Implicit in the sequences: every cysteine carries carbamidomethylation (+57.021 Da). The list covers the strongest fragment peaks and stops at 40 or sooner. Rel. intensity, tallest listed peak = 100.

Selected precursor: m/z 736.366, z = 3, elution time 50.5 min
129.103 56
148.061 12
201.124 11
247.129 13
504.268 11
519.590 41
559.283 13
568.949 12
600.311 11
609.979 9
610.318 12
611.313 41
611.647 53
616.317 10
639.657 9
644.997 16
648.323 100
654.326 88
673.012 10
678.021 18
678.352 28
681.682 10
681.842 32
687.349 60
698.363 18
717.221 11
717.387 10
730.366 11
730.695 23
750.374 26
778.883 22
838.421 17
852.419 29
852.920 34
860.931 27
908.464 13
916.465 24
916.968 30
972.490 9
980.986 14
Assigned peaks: y1 = 148.061, y2 = 247.129, y4 = 504.268, b11 2+ = 600.311, b12 2+ = 681.842, b13 2+ = 750.374, b14 2+ = 778.883, b15 2+ = 852.419, b16 2+ = 916.465, b17 2+ = 980.986, precursor-H2O 3+ = 730.366, precursor-NH3 3+ = 730.695, b15 2+ isotope = 852.920, b16 2+ isotope = 916.968
Best candidate: DSNSRRATTPLYHGFKEVE
Assignment confidence: probable
Lower-ranked matches: none close
Modifications: none
Calculated monoisotopic mass: 2206.0767 Da
Cleavages seen: 8 of 18
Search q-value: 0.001
Measured neutral mass: 2206.076 Da
Stretches of unproven order: D1-L11

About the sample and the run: Protein cleavage by Asp-N. Fragmentation by HCD; spectra measured on Orbitrap Exploris 480.